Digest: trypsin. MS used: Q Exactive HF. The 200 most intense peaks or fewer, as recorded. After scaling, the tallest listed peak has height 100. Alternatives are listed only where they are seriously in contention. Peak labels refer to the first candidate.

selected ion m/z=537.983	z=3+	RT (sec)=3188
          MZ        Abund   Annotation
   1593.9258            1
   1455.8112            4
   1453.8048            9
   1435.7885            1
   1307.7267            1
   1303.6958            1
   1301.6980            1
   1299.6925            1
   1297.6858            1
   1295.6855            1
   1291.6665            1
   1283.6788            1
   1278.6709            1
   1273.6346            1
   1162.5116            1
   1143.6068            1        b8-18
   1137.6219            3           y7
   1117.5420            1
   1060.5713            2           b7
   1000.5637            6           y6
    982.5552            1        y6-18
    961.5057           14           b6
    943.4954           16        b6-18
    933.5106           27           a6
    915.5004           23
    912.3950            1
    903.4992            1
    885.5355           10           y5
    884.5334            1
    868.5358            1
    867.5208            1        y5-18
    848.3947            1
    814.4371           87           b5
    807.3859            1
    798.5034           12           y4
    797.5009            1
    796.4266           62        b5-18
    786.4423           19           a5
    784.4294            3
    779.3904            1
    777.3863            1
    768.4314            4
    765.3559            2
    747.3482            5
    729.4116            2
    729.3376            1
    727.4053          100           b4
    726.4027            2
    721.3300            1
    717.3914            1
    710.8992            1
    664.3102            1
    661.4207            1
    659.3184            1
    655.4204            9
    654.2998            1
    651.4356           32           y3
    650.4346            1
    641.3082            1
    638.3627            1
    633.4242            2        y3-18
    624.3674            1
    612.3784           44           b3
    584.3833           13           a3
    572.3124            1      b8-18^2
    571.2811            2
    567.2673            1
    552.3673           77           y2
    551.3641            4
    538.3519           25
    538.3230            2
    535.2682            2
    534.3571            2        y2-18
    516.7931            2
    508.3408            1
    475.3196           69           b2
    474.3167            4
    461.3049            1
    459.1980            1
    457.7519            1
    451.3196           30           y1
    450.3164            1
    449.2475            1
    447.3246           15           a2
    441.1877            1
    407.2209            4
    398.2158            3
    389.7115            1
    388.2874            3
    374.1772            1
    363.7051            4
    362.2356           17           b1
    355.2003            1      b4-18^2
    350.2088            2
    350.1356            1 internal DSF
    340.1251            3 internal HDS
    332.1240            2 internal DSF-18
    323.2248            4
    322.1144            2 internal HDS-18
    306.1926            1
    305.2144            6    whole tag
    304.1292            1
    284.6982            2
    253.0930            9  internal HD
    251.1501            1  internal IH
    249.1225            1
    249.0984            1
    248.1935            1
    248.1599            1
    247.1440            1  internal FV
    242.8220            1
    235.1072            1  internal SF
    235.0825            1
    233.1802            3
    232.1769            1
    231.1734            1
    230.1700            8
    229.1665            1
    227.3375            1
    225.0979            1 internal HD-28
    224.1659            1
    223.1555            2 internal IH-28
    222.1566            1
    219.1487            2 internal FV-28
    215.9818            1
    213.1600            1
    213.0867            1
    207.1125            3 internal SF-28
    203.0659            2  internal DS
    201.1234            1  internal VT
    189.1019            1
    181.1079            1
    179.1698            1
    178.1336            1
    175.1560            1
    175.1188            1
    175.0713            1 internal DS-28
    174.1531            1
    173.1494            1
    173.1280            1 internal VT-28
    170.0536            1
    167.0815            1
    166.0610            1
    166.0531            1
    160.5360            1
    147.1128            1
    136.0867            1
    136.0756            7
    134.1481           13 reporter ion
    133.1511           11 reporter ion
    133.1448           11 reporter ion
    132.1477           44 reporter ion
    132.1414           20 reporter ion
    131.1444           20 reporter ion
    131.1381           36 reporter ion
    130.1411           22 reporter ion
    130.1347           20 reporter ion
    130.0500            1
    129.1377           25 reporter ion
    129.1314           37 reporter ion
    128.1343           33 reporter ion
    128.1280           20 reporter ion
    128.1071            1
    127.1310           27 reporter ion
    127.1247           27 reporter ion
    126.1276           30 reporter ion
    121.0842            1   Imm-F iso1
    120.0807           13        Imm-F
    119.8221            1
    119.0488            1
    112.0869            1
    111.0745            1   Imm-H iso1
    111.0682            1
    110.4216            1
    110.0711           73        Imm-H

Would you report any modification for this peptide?
Yes, it carries a TMTpro tag on the N-terminus and a TMTpro tag on K9.

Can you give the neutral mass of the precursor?
1610.927 Da [(m/z − 1.00728) × 3].

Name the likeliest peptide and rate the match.
[TMTpro]-GIHDSFVTK[TMTpro] - 0.99

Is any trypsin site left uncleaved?
No, none.

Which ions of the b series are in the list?
b1, b2, b3, b4, b5, b6 and b7.

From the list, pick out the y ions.
y1, y2, y3, y4, y5, y6 and y7.

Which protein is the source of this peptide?
Succinate-semialdehyde dehydrogenase, mitochondrial (Aldh5a1, P51650), residues 339 to 347.